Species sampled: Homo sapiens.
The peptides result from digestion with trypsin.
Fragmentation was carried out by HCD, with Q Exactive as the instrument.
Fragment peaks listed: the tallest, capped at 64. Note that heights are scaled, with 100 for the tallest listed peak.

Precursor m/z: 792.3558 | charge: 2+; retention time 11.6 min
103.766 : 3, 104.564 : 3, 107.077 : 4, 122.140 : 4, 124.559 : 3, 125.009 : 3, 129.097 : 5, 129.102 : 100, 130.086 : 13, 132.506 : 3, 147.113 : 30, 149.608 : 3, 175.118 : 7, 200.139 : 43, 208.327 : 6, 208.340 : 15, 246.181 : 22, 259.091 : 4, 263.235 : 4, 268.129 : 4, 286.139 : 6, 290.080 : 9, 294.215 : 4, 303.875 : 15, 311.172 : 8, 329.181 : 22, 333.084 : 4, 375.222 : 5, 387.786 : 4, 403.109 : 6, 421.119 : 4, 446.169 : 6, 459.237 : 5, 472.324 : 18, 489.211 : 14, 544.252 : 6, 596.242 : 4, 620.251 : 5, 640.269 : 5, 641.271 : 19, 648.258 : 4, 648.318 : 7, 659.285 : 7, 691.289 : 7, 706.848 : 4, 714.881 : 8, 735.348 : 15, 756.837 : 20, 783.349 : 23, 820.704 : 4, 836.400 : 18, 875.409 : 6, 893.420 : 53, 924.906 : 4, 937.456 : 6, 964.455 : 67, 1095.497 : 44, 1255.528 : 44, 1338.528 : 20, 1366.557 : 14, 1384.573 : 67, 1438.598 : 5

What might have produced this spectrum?
AKEC[+57.0215]MAGTSGSEEVK
Est. probability: 99%

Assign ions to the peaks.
{"y(1)-H2O+": 129.102, "y(10)+": 964.455, "y(13)+": 1384.573, "y(9)+": 893.420, "y(11)+": 1095.497, "y(12)+": 1255.528, "b(2)+": 200.139, "y(1)+": 147.113, "precursor-H2O++": 783.349, "b(3)+": 329.181, "y(2)+": 246.181, "b(13)+": 1338.528, "y(14)++": 756.837, "y(8)+": 836.400, "y(7)+": 735.348, "b(4)+": 489.211, "y(13)-H2O+": 1366.557, "y(1)-NH3+": 130.086, "internal EC[+57.0215]": 290.080, "b(3)-H2O+": 311.172, "y(6)+": 648.318, "b(6)+": 691.289, "y(9)-H2O+": 875.409, "internal EC[+57.0215]M-H2O": 403.109, "b(5)+": 620.251, "y(3)+": 375.222, "internal EC[+57.0215]M": 421.119, "internal EE": 259.091, "b(12)-H2O++": 596.242}